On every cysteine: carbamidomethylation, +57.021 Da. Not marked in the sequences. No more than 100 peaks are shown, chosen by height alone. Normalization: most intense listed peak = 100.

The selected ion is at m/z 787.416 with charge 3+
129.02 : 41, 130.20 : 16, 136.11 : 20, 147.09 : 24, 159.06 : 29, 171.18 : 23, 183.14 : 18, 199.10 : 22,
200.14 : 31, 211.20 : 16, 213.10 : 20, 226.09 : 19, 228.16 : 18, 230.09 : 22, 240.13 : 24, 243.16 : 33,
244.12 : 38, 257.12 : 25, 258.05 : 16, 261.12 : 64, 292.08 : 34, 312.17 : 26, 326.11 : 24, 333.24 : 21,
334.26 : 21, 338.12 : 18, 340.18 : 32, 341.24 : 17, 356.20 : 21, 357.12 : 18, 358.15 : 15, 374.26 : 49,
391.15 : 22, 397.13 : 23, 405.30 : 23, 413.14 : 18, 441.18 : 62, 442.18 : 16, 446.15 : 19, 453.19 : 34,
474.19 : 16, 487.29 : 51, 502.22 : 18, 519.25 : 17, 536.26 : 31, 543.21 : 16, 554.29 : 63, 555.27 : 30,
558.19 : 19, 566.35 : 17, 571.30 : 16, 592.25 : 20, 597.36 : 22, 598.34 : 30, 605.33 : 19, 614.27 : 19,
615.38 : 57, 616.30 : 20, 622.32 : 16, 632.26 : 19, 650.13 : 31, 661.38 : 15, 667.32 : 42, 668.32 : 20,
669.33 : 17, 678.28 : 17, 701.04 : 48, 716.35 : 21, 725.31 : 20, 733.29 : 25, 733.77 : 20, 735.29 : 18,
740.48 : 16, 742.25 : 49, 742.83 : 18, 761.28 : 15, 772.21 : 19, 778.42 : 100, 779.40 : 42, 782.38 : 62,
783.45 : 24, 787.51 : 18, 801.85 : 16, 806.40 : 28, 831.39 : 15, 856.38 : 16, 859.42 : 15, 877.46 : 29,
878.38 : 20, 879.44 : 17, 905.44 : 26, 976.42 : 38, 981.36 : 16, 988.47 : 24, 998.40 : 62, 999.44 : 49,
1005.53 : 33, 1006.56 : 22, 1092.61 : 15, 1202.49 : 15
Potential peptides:
  TPIELLDTDAGTQQVYQLLNK, probability 0.98
Monoisotopic mass: 2359.2271 Da; Share of listed intensity explained: 51%; Cleavages seen: 16 of 20; Source protein: Uncharacterized protein (Tery_1502, Q115N6); Position in protein: 132-152; Species: Trichodesmium erythraeum; Order not fixed by the main ion series: T1-P2, T8-D9, A10-T12
Interpreted peaks:
129.02 y1-H2O
136.11 imm. Y
147.09 y1
199.10 b2
243.16 y2-H2O
244.12 y4++ or y2-NH3
261.12 y2
312.17 b3
356.20 y3-H2O
374.26 y3
441.18 b4
442.18 b4 13C
487.29 y4
536.26 b5-H2O
554.29 b5
555.27 b5 13C
597.36 y5-H2O
598.34 y5-NH3
614.27 b12++
615.38 y5
616.30 y5 13C
667.32 b6
668.32 b6 13C
678.28 b13++
742.25 b14++
778.42 y6
779.40 y6 13C
782.38 b7
783.45 b7 13C
859.42 y7-H2O
877.46 y7
878.38 y7 13C
988.47 y8-NH3
998.40 b9
999.44 b9 13C
1005.53 y8
1006.56 y8 13C

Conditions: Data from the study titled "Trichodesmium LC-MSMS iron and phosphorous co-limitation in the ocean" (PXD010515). Species: Trichodesmium erythraeum IMS101. Sample conditions: strain: IMS101. Proteins were digested with trypsin. The experiment used Orbitrap Fusion as its mass spectrometer. Fragments were measured at unit resolution, so match them within 0.5 m/z.